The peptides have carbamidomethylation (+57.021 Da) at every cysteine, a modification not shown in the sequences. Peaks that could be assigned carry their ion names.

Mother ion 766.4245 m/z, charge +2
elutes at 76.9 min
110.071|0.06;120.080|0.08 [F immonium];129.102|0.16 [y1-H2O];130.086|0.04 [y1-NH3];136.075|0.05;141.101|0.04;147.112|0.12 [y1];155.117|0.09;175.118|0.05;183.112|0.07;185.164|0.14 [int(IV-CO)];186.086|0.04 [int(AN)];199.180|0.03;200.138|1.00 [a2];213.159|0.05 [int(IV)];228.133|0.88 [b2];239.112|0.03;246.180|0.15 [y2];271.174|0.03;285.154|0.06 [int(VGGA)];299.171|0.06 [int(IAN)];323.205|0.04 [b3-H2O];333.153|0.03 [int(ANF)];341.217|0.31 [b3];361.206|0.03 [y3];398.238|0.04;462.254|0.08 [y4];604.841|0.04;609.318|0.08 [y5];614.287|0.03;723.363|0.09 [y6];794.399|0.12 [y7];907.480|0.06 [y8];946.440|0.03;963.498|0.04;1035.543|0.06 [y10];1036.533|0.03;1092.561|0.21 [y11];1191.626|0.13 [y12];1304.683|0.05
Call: NIIVGGAIANFTDVK
ID confidence: near certain
Other candidates: n/a
Modifications: none | Elemental formula: C69H114N18O21 | Calculated mass: 1530.8406 Da | Precursor error: -4.0 ppm | Cleavages seen: 12 of 14 | From protein: ATP-citrate lyase, beta subunit (aclB, A0A0K2G827) | Residues: 315-329 | Observed mass: 1530.834 Da

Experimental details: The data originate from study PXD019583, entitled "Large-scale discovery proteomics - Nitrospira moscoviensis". Derived from Nitrospira moscoviensis. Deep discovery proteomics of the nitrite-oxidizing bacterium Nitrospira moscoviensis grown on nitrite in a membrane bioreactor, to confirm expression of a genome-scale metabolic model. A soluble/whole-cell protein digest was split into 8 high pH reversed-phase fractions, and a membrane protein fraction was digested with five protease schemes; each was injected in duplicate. Sample conditions: run type: fraction series; strain: M-1; genome: NZ_CP011801.1; material: cells; medium: NOB mineral salts medium with nitrite; setting: membrane bioreactor, steady state; extract: soluble protein fraction, high pH reversed-phase fractionated; fraction: high pH fraction 6. Digest: trypsin. The data come from Q Exactive.